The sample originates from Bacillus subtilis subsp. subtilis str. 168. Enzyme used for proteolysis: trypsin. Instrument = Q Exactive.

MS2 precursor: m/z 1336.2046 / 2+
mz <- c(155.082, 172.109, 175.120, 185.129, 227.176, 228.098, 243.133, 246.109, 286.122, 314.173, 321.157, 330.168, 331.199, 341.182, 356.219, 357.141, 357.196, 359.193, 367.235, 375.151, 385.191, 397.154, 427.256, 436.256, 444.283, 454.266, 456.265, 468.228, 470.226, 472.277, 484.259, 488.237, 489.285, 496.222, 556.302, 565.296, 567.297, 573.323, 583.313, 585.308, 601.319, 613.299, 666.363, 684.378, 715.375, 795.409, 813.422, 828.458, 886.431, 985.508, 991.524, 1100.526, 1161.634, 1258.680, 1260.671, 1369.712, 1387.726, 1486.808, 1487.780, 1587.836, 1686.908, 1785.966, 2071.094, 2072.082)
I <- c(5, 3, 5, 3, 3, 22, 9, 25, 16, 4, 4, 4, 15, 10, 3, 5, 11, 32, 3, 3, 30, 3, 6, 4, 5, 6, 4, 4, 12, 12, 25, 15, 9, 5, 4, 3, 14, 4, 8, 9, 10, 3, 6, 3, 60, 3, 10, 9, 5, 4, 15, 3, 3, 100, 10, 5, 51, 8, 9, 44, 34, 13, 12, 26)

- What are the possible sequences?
  SSAILEPGMVVTVEPGIYIPETGGVR - 99%

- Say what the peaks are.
  - 155.082: int PG
- 175.120: y1+
- 185.129: int AI
- 227.176: int IL
- 228.098: b3-H2O+
- 243.133: int LE
- 246.109: b3+
- 286.122: int PGM
- 330.168: int TVE
- 331.199: a4+
- 341.182: b4-H2O+
- 356.219: int ILE
- 359.193: b4+
- 385.191: int PGMV
- 427.256: int AILE
- 444.283: a5+
- 454.266: b5-H2O+
- 472.277: b5+
- 484.259: int PGMVV
- 573.323: a6+
- 583.313: b6-H2O+
- 585.308: int PGMVVT
- 601.319: b6+
- 715.375: y7+
- 828.458: y8+
- 886.431: b9+
- 985.508: b10+
- 991.524: y9+
- 1161.634: y11+
- 1258.680: y12+
- 1369.712: y13-H2O+
- 1387.726: y13+
- 1587.836: y15+
- 1686.908: y16+
- 1785.966: y17+
- 2071.094: y20+
- 2072.082: y20+ isotope

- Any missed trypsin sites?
  Zero missed sites.